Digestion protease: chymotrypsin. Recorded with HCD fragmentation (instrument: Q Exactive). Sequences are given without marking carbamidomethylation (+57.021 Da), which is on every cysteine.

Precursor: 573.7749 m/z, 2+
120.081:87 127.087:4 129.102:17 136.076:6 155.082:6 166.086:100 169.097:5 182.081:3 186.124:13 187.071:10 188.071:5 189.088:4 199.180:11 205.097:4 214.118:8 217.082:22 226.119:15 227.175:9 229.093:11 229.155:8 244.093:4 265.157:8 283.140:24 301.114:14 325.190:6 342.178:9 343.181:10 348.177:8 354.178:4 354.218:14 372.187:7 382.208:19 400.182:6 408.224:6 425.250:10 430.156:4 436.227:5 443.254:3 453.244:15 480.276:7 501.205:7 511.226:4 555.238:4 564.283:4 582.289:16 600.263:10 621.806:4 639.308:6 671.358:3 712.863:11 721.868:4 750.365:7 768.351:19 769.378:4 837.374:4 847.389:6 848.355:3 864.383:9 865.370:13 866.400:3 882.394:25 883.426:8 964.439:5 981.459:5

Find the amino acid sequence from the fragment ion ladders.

The neutral mass calculated from the precursor m/z 573.7749 and charge 2+ is 1145.535 Da.

b series read N-terminus first; origin at a proton (1.007):
b2 155.082: +154.075 = a mass that would fit G + P
b3 283.140: +128.058 = Q
b4 382.208: +99.068 = V
b5 453.244: +71.036 = A
b6 582.289: +129.045 = E
b7 639.308: +57.019 = G
b8 768.351: +129.043 = E
b9 882.394: +114.043 = N
b10 981.459: +99.065 = V
End of the b ladder to MH+ - H2O: 147.07 = F

Putting the steps together: [154.075 Da]QVAEGENVF. This is not a full sequence.

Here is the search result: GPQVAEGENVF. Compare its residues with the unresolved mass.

- GP: calculated 154.074, observed 154.075
The peptide's calculated mass is 1145.535 Da.

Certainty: high
Annotated peaks:
120.081 imm(F)
127.087 a2
155.082 b2
166.086 y1
186.124 internal-NV-CO
187.071 internal-EG
214.118 internal-NV
226.119 internal-PQ
244.093 internal-EN
265.157 y2
283.140 b3
301.114 internal-GEN
382.208 b4
400.182 internal-GENV
425.250 a5
430.156 internal-EGEN
453.244 b5
564.283 b6-H2O
582.289 b6
639.308 b7
768.351 b8
847.389 y8-NH3
864.383 b9-H2O
865.370 b9-NH3
882.394 b9
964.439 b10-NH3
981.459 b10